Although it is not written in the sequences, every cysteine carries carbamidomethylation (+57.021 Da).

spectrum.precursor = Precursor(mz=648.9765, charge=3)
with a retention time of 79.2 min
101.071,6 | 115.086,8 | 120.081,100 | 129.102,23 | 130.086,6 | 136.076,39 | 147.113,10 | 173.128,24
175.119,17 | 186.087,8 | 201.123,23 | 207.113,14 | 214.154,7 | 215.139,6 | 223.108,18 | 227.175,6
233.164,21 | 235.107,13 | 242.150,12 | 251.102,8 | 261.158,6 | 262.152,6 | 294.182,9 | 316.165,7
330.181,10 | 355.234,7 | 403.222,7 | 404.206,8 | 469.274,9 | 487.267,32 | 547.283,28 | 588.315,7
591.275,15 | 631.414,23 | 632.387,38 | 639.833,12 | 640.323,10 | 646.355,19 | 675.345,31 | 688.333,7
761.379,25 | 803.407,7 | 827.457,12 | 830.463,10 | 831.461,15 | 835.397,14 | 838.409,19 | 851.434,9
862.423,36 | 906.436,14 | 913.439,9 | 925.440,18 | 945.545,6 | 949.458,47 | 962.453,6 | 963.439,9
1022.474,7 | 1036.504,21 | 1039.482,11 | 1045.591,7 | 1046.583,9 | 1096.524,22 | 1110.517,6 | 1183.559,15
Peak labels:
m/z 120.08: immonium F
m/z 136.08: immonium Y
m/z 487.27: y4+
m/z 675.35: y6+
m/z 129.10: y1-H2O+
m/z 838.41: y7+
m/z 223.11: b4-NH3++
m/z 925.44: y8+
m/z 591.28: b5+
m/z 835.40: b7+
m/z 906.44: b8+
m/z 235.11: a2+
m/z 1039.48: y9+
m/z 147.11: y1+
m/z 688.33: b6+
m/z 316.17: y2-NH3+
m/z 588.32: y5+
m/z 130.09: y1-NH3+
m/z 1110.52: y10+
Ranked matches:
* FDKAEPFANSYSTPGWK (prob. 99%)
Modifications: none
Chemical formula: C91H125N21O27
Precursor error: +1.2 ppm
Intensity explained: 39%
Bond coverage: 10 of 16
Order taken from the database: F1-E5, P14-W16
Another precursor seems to contribute: LSFSTDVGESVR/2 at m/z 648.83, with y1+ 175.12, b2+ 201.12, y5+ 547.28, y6+ 646.36, y7+ 761.38, y8+ 862.42, y9+ 949.46, y10+ 1096.52, y11+ 1183.56

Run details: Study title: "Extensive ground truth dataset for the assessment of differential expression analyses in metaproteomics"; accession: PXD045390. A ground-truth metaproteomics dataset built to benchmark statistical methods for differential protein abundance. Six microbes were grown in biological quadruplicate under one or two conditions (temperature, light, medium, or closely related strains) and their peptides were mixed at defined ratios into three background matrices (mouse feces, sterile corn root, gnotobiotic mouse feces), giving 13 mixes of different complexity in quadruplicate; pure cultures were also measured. Peptides were generated by digestion with trypsin. Spectra from Orbitrap Exploris 480, fragmentation method HCD.